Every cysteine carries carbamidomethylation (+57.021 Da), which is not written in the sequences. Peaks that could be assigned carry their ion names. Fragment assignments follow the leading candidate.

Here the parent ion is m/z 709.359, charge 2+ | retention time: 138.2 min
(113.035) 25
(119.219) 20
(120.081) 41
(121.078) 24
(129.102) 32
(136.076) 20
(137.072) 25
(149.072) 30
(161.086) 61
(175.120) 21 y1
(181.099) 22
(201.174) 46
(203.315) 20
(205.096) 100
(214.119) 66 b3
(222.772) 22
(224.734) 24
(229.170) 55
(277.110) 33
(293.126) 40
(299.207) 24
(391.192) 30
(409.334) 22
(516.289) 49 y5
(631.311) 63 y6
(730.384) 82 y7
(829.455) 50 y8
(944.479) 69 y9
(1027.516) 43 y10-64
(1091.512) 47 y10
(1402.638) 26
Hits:
#1 GGVIM(+15.99)DVVDAAQAR: near certain
PTMs: oxidation on M5 | Elemental formula: C58H100N18O21S | Theoretical neutral mass: 1416.7031 Da | Intensity explained: 40% | Protein match: pyridoxal 5'-phosphate synthase (glutamine hydrolyzing) (LOC112278226, A9S7G3) | Measured neutral mass: 1416.703 Da | Order not fixed by the main ion series: G1-V3, A10-A13

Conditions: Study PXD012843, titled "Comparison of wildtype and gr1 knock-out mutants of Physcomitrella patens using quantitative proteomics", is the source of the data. The origin of the sample is Physcomitrium patens. Experimental condition: material: protonema; treatment: low light; mixed genotypes: wild type background (plastid roGFP2 sensor line) and gr1 knockout. The proteins were cleaved with trypsin. Data were collected with HCD fragmentation on Q Exactive.